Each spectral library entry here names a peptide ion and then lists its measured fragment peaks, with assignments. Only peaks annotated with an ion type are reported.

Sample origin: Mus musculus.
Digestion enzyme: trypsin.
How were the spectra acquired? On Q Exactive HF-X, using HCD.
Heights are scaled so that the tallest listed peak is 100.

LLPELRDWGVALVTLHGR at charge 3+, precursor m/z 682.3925
[1250.687,5][b11] [1208.700,4][y11] [1179.651,3][b10] [1081.571,3][b9 isotope] [1080.577,3][b9] [910.002,100][y16 2+] [866.521,15][y8] [796.955,13][y14 2+] [795.486,16][y7] [607.004,10][y16 3+]
[583.331,44][y5] [482.284,12][y4] [398.247,4][y7 2+] [369.199,15][y3] [352.172,2][y3-NH3] [341.703,7][y6 2+] [292.168,5][y5 2+] [232.140,6][y2] [227.176,12][b2] [201.123,7][internal-VT]
[199.181,50][a2] [185.129,4][internal-AL] [175.119,11][y1] [173.129,5][internal-VT-CO] [159.091,7][Imm-W]
Assignment confidence: secure, 99%

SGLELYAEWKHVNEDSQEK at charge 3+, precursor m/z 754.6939
[1399.651,6][y11] [1213.586,13][y10] [1085.485,52][y9] [1002.967,40][y16 2+] [948.429,25][y8] [938.444,60][y15 2+] [881.904,100][y14 2+] [800.372,59][y13 2+] [700.333,27][y11 2+] [543.245,12][y9 2+]
[500.275,13][b5] [491.246,25][y4] [387.189,46][b4] [258.145,73][b3] [240.134,39][b3-H2O] [159.091,19][Imm-W]
Assignment confidence: secure, 99%

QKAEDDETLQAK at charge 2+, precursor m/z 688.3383
[1211.561,4][b11-H2O] [1141.517,6][b10-H2O isotope] [1140.517,5][b10-H2O] [1119.516,54][y10] [1048.480,20][y9] [1013.451,5][b9-NH3] [1012.463,5][b9-H2O] [919.436,20][y8] [902.402,4][y8-NH3] [901.430,2][y8-H2O]
[899.373,3][b8-H2O] [804.408,18][y7] [799.313,2][b7-NH3] [679.830,100][precursor-NH3 2+] [679.333,76][precursor-H2O 2+] [560.341,11][y5] [555.242,7][b5-NH3] [554.260,6][b5-H2O] [459.293,11][y4] [440.214,8][b4-NH3]
[439.231,2][b4-H2O] [346.208,21][y3] [329.180,11][y3-NH3] [328.198,19][b3] [311.171,16][b3-NH3] [310.189,4][b3-H2O] [240.134,53][b2-NH3] [239.150,55][b2-H2O] [218.150,35][y2] [200.139,7][y2-H2O]
[147.113,24][y1] [130.086,11][y1-NH3] [129.102,79][y1-H2O] [101.072,10][a1]
Assignment confidence: secure, 99%